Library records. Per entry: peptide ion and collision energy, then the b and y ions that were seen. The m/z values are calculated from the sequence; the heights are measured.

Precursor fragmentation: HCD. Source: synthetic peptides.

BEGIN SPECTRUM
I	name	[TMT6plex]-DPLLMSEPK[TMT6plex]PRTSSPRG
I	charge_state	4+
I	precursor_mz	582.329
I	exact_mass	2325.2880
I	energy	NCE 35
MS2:
	m/z 329.193 | height 3 | ion y3
	m/z 345.197 | height 67 | ion b1
	m/z 416.225 | height 5 | ion y4
	m/z 429.233 | height 4 | ion y8++
	m/z 437.928 | height 100 | ion y10+++
	m/z 442.250 | height 25 | ion b2
	m/z 503.257 | height 6 | ion y5
	m/z 509.953 | height 8 | ion y12+++
	m/z 553.633 | height 10 | ion y13+++
	m/z 555.334 | height 65 | ion b3
	m/z 591.328 | height 10 | ion y14+++
	m/z 604.305 | height 10 | ion y6
	m/z 629.022 | height 4 | ion y15+++
	m/z 656.388 | height 55 | ion y10++
	m/z 661.373 | height 58 | ion y16+++
	m/z 666.708 | height 5 | ion b14+++
	m/z 668.418 | height 49 | ion b4
	m/z 720.910 | height 6 | ion y11++
	m/z 764.426 | height 37 | ion y12++
	m/z 799.459 | height 11 | ion b5
	m/z 829.946 | height 28 | ion y13++
	m/z 886.491 | height 22 | ion b6
	m/z 1015.533 | height 12 | ion b7
END SPECTRUM

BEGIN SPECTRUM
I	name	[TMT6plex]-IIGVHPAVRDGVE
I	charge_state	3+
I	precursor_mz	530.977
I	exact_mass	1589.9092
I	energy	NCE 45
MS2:
	m/z 148.060 | height 7 | ion y1
	m/z 343.254 | height 31 | ion b1
	m/z 375.247 | height 3 | ion b5++
	m/z 421.722 | height 2 | ion y8++
	m/z 456.338 | height 19 | ion b2
	m/z 459.292 | height 2 | ion b7++
	m/z 513.360 | height 100 | ion b3
	m/z 575.278 | height 3 | ion y5
	m/z 612.428 | height 34 | ion b4
	m/z 674.347 | height 8 | ion y6
	m/z 745.384 | height 17 | ion y7
	m/z 749.487 | height 3 | ion b5
	m/z 842.437 | height 35 | ion y8
END SPECTRUM

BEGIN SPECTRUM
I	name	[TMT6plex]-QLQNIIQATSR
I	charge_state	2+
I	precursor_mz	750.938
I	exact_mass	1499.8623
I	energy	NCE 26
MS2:
	m/z 175.119 | height 46 | ion y1
	m/z 262.151 | height 11 | ion y2
	m/z 358.229 | height 100 | ion b1
	m/z 363.199 | height 10 | ion y3
	m/z 434.236 | height 16 | ion y4
	m/z 471.313 | height 59 | ion b2
	m/z 562.294 | height 27 | ion y5
	m/z 599.371 | height 36 | ion b3
	m/z 675.378 | height 31 | ion y6
	m/z 713.414 | height 31 | ion b4
	m/z 788.462 | height 13 | ion y7
	m/z 826.498 | height 64 | ion b5
	m/z 902.505 | height 29 | ion y8
	m/z 939.582 | height 47 | ion b6
	m/z 1030.564 | height 53 | ion y9
	m/z 1067.641 | height 33 | ion b7
	m/z 1138.678 | height 20 | ion b8
	m/z 1143.648 | height 85 | ion y10
	m/z 1239.726 | height 11 | ion b9
	m/z 1326.758 | height 13 | ion b10
END SPECTRUM

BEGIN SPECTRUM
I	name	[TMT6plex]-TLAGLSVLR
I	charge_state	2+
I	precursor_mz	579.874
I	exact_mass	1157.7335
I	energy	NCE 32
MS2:
	m/z 175.119 | height 100 | ion y1
	m/z 288.203 | height 5 | ion y2
	m/z 331.218 | height 35 | ion b1
	m/z 387.271 | height 2 | ion y3
	m/z 444.302 | height 26 | ion b2
	m/z 474.303 | height 5 | ion y4
	m/z 515.339 | height 28 | ion b3
	m/z 572.361 | height 37 | ion b4
	m/z 587.388 | height 5 | ion y5
	m/z 644.409 | height 32 | ion y6
	m/z 685.445 | height 43 | ion b5
	m/z 715.446 | height 46 | ion y7
	m/z 772.477 | height 90 | ion b6
	m/z 828.530 | height 61 | ion y8
	m/z 871.545 | height 63 | ion b7
	m/z 984.629 | height 52 | ion b8
END SPECTRUM

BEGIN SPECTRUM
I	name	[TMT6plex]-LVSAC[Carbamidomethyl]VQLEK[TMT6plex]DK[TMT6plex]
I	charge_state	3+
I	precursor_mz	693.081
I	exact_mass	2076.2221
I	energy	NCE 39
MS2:
	m/z 343.254 | height 100 | ion b1
	m/z 376.276 | height 98 | ion y1
	m/z 424.784 | height 23 | ion y3++
	m/z 442.323 | height 46 | ion b2
	m/z 489.305 | height 8 | ion y4++
	m/z 491.303 | height 22 | ion y2
	m/z 529.355 | height 23 | ion b3
	m/z 545.847 | height 10 | ion y5++
	m/z 600.392 | height 21 | ion b4
	m/z 609.877 | height 6 | ion y6++
	m/z 659.411 | height 4 | ion y7++
	m/z 739.426 | height 5 | ion y8++
	m/z 760.422 | height 23 | ion b5
	m/z 774.945 | height 4 | ion y9++
	m/z 793.971 | height 3 | ion b10++
	m/z 818.461 | height 14 | ion y10++
	m/z 848.561 | height 9 | ion y3
	m/z 851.484 | height 8 | ion b11++
	m/z 859.491 | height 10 | ion b6
	m/z 867.995 | height 9 | ion y11++
	m/z 977.603 | height 8 | ion y4
	m/z 987.549 | height 9 | ion b7
	m/z 1090.687 | height 7 | ion y5
	m/z 1100.634 | height 3 | ion b8
	m/z 1218.746 | height 3 | ion y6
	m/z 1229.676 | height 3 | ion b9
	m/z 1317.814 | height 1 | ion y7
	m/z 1548.882 | height 1 | ion y9
END SPECTRUM

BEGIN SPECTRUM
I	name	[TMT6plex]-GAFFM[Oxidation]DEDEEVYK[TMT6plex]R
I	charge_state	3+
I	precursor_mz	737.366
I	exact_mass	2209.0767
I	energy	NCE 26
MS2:
	m/z 175.119 | height 17 | ion y1
	m/z 266.692 | height 4 | ion y2++
	m/z 287.192 | height 4 | ion b1
	m/z 348.224 | height 2 | ion y3++
	m/z 358.229 | height 5 | ion b2
	m/z 397.758 | height 25 | ion y4++
	m/z 462.279 | height 23 | ion y5++
	m/z 505.297 | height 10 | ion b3
	m/z 526.801 | height 100 | ion y6++
	m/z 584.314 | height 21 | ion y7++
	m/z 648.835 | height 74 | ion y8++
	m/z 652.366 | height 8 | ion b4
	m/z 706.349 | height 5 | ion y9++
	m/z 794.509 | height 3 | ion y4
	m/z 799.401 | height 5 | ion b5
	m/z 914.428 | height 19 | ion b6
	m/z 926.935 | height 5 | ion y12++
	m/z 962.453 | height 3 | ion y13++
	m/z 1018.490 | height 19 | ion b13++
	m/z 1043.471 | height 7 | ion b7
	m/z 1158.497 | height 22 | ion b8
	m/z 1287.540 | height 4 | ion b9
	m/z 1416.583 | height 5 | ion b10
END SPECTRUM

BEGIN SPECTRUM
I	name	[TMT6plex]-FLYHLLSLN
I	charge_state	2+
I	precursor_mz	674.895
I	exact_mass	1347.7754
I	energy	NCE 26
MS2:
	m/z 133.061 | height 7 | ion y1
	m/z 246.145 | height 10 | ion y2
	m/z 333.177 | height 10 | ion y3
	m/z 395.726 | height 60 | ion b4++
	m/z 446.261 | height 10 | ion y4
	m/z 452.268 | height 90 | ion b5++
	m/z 490.323 | height 2 | ion b2
	m/z 508.810 | height 91 | ion b6++
	m/z 552.326 | height 100 | ion b7++
	m/z 559.345 | height 4 | ion y5
	m/z 608.868 | height 20 | ion b8++
	m/z 653.386 | height 19 | ion b3
	m/z 790.445 | height 31 | ion b4
	m/z 903.529 | height 30 | ion b5
	m/z 1016.613 | height 23 | ion b6
	m/z 1103.645 | height 4 | ion b7
END SPECTRUM